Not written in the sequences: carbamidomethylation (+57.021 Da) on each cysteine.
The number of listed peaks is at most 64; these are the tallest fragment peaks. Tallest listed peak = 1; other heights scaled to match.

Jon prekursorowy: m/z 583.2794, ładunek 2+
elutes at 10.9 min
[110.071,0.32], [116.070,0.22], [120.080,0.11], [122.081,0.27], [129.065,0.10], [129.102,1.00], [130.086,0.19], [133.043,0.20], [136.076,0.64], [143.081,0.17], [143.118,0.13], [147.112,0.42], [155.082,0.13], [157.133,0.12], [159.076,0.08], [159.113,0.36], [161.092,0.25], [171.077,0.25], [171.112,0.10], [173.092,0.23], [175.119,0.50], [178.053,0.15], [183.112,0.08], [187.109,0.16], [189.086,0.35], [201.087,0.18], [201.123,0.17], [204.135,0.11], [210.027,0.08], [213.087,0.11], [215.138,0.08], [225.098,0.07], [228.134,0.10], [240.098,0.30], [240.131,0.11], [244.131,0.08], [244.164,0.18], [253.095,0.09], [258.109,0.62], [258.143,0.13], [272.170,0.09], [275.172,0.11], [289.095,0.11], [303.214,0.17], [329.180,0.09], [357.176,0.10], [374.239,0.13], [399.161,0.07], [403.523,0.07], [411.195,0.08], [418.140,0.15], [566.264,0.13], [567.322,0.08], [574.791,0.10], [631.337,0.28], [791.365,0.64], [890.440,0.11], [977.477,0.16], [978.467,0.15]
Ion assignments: y(1) +K (147.112) | y(2) +Q (275.172) | y(3) +V (374.239) | y(6) +GAE (631.337) | y(7) +C (791.365) | y(8) +V (890.440) | y(9) +S (977.477) | b(2) +ST (189.086) | y(1)-H2O (129.102) | y(1)-NH3 (130.086) | y(2)-NH3 (258.143) | b(2)-H2O (171.077) | b(3)-H2O (258.109) | b(4)-H2O (357.176) | a(2) (161.092) | CGA internal (289.095) | CGAE internal (418.140) | immonium C(cam) (133.043)
Potential peptides:
  STSVCGAEVQK (99%)
Modified residues: only the fixed ones; Molecular formula: C46H80N14O19S; Share of listed intensity explained: 44%; Bond coverage: 7 of 10; Neutral mass: 1164.544 Da; Order not fixed by the main ion series: S1-T2, G6-E8

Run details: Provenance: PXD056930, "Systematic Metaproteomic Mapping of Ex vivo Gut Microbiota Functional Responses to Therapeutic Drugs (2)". Sample details: organism: human gut metagenome; material: feces (ex vivo cultured gut microbiota). The digestion used trypsin. Mass spectrometer: Orbitrap Exploris 480. Fragmentation method: HCD.